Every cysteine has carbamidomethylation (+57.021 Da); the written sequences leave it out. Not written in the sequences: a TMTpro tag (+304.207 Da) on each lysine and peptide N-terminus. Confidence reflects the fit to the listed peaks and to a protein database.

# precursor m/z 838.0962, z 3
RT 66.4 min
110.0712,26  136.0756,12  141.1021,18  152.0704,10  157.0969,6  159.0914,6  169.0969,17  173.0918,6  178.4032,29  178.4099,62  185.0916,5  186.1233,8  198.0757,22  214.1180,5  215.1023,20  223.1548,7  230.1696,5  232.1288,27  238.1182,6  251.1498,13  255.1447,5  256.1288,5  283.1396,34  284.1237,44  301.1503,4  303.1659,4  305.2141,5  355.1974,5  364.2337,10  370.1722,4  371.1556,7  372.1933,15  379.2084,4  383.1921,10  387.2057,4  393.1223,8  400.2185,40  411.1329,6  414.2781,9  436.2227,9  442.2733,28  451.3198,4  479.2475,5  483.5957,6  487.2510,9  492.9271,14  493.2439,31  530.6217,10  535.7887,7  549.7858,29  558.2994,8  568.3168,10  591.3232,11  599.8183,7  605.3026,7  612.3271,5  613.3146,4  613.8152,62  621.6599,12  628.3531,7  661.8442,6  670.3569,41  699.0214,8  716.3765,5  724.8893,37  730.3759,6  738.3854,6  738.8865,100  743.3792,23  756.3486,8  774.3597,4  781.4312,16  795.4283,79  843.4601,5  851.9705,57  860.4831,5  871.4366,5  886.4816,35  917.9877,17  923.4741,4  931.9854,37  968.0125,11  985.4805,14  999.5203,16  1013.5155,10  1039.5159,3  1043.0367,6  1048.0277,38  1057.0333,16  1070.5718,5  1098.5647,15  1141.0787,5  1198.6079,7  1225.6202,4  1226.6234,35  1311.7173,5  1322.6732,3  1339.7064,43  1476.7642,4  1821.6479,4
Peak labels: 232.1288 y2 +NV, 303.1659 y3 +A, 400.2185 y4 +P, 487.2510 y5 +S, 442.2733 b1 +H, 628.3531 b2 +W, 743.3792 b3 +D, 372.1933 b3++, 871.4366 b4 +Q, 436.2227 b4++, 985.4805 b5 +N, 493.2439 b5++, 1098.5647 b6 +L, 549.7858 b6++, 1226.6234 b7 +Q, 613.8152 b7++, 1339.7064 b8 +L, 670.3569 b8++, 1476.7642 b9 +H, 738.8865 b9++, 795.4283 b10++ +L, 851.9705 b11++ +L, 931.9854 b12++ +C, 1013.5155 b13++ +Y, 1057.0333 b14++ +S, 1141.0787 b16++ +PA, 214.1180 y2-H2O, 215.1023 y2-NH3, 383.1921 y4-NH3, 605.3026 b7-NH3++, 1322.6732 b8-NH3, 661.8442 b8-NH3++, 730.3759 b9-NH3++, 843.4601 b11-NH3++, 923.4741 b12-NH3++, 1048.0277 b14-H2O++, 414.2781 a1, 1070.5718 a6, 1311.7173 a8, 141.1021 internal PA-CO, 157.0969 internal SP-CO, 169.0969 internal PA, 185.0916 internal SP, 223.1548 internal LH-CO, 238.1182 internal SPA-H2O, 251.1498 internal LH, 256.1288 internal SPA, 283.1396 internal PAN, 364.2337 internal LHL, 370.1722 internal SPAN, 379.2084 internal QLH, 387.2057 internal LLC, 393.1223 internal CYS-H2O, 411.1329 internal CYS, 110.0712 Imm-H, 136.0756 Imm-Y, 159.0914 Imm-W, 305.2141 cleaved tag
Top candidate: HWDQNLQLHLLCYSPANV
Probability correct: 99%
Formula: C107[13C]7H171N29[15N]2O31S
Theoretical neutral mass: 2511.2654 Da
Explained intensity: 68%
Bond coverage: 16 of 17
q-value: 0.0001
Species: Homo sapiens

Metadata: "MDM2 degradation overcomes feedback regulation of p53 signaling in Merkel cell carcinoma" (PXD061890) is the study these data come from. Organism of origin: Homo sapiens. Protease used: trypsin. The instrument was Orbitrap Fusion Lumos, and the fragmentation method was HCD.